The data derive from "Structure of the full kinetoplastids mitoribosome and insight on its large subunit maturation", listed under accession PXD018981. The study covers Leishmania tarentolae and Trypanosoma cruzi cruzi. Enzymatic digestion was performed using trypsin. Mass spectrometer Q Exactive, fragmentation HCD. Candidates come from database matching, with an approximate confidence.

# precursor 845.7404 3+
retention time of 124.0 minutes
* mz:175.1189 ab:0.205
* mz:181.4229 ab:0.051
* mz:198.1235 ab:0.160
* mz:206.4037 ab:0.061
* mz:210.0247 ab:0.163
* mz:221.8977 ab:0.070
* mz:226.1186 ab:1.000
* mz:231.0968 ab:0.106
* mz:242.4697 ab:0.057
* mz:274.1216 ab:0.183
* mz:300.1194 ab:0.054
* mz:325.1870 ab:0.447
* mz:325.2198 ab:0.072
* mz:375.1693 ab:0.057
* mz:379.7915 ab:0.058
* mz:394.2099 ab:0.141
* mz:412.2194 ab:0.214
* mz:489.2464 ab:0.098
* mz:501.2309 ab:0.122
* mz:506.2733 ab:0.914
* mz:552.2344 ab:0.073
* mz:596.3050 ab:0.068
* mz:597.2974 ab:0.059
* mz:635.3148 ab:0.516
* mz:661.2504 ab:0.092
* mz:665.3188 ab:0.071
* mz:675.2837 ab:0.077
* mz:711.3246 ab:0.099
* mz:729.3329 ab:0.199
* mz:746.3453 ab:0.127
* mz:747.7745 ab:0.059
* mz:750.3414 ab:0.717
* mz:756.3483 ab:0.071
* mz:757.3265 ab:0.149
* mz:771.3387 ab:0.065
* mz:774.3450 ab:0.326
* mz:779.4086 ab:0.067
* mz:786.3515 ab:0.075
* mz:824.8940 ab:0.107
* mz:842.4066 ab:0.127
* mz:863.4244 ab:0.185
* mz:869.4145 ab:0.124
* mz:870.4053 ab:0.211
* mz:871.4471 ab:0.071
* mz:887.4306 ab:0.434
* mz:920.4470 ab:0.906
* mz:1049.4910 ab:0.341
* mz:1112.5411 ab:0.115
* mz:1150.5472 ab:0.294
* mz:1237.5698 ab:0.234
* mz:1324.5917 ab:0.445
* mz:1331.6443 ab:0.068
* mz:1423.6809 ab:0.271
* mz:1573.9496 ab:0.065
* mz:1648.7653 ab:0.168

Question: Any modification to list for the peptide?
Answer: Yes. Reportable: carbamidomethylation on C2.

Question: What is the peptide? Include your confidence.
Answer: LC(+57.02)TGENVLPQVSSTEGIDEPSFR (very high, 99%)

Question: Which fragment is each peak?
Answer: [(226.1186, "PQ internal"), (506.2733, "y4"), (920.4470, "y8"), (750.3414, "y6"), (635.3148, "y5"), (325.1870, "PQV internal"), (1324.5917, "y12"), (887.4306, "b8"), (1049.4910, "y9"), (774.3450, "b7"), (1150.5472, "y10"), (1423.6809, "y13"), (1237.5698, "y11"), (412.2194, "PQVS internal"), (870.4053, "b8-17"), (175.1189, "y1"), (863.4244, "y7"), (274.1216, "b2"), (198.1235, "PQ-28 internal"), (746.3453, "a7"), (869.4145, "b8-18"), (1112.5411, "b10"), (824.8940, "y15^2"), (231.0968, "TE internal"), (489.2464, "y4-17"), (375.1693, "b3")]

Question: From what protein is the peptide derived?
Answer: Cyclophilin-like protein (LtaPh_3632100, A0A640KWL3, Leishmania tarentolae), residues 168 to 190.

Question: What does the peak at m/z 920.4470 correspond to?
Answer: Peak m/z 920.4470 -> y8: the last 8 residues (GIDEPSFR), charge 1+.

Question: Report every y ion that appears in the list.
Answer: y1, y4, y5, y6, y7, y8, y9, y10, y11, y12, y13 and y15.